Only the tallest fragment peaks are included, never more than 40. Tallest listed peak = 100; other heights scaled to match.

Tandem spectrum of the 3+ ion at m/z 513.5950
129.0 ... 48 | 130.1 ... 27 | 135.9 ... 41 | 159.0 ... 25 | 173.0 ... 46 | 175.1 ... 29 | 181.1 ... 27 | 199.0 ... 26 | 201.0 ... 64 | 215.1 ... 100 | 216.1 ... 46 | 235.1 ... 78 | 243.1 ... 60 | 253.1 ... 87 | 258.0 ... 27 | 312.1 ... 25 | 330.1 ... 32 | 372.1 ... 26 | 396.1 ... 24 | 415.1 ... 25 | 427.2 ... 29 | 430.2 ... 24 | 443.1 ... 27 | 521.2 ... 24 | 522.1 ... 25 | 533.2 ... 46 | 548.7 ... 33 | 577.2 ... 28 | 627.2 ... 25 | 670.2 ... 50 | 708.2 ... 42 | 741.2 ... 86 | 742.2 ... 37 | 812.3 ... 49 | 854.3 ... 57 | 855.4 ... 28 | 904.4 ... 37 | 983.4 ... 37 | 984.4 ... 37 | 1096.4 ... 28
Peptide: IEAEIEIAHADAEK - 99%
PTMs: none
Calculated monoisotopic mass: 1537.7624 Da
Precursor error: +0.5 ppm
Intensity explained: 45%
Species: Trichodesmium erythraeum
Residues whose order the peaks leave open: I1-E2, A3-E4, A10-K14
Annotated peaks:
129.0 ... 48 = y1-H2O | 130.1 ... 27 = ? | 135.9 ... 41 = ? | 159.0 ... 25 = ? | 173.0 ... 46 = ? | 175.1 ... 29 = ? | 181.1 ... 27 = ? | 199.0 ... 26 = ? | 201.0 ... 64 = ? | 215.1 ... 100 = a2 | 216.1 ... 46 = ? | 235.1 ... 78 = ? | 243.1 ... 60 = b2 | 253.1 ... 87 = ? | 258.0 ... 27 = y2-H2O | 312.1 ... 25 = ? | 330.1 ... 32 = y3-NH3 | 372.1 ... 26 = ? | 396.1 ... 24 = ? | 415.1 ... 25 = a4 | 427.2 ... 29 = ? | 430.2 ... 24 = ? | 443.1 ... 27 = b4 | 521.2 ... 24 = ? | 522.1 ... 25 = ? | 533.2 ... 46 = y5 | 548.7 ... 33 = y10^2+ | 577.2 ... 28 = ? | 627.2 ... 25 = ? | 670.2 ... 50 = y6 | 708.2 ... 42 = ? | 741.2 ... 86 = y7 | 742.2 ... 37 = y7 M+1 | 812.3 ... 49 = ? | 854.3 ... 57 = y8 | 855.4 ... 28 = y8 M+1 | 904.4 ... 37 = ? | 983.4 ... 37 = y9 | 984.4 ... 37 = ? | 1096.4 ... 28 = y10

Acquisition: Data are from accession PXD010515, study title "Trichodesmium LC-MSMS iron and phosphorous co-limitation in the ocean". This one is from Trichodesmium erythraeum IMS101. Experimental condition: strain: IMS101. Proteolysis: trypsin. The spectra were recorded on Orbitrap Fusion. Fragment tolerance: 0.5 m/z.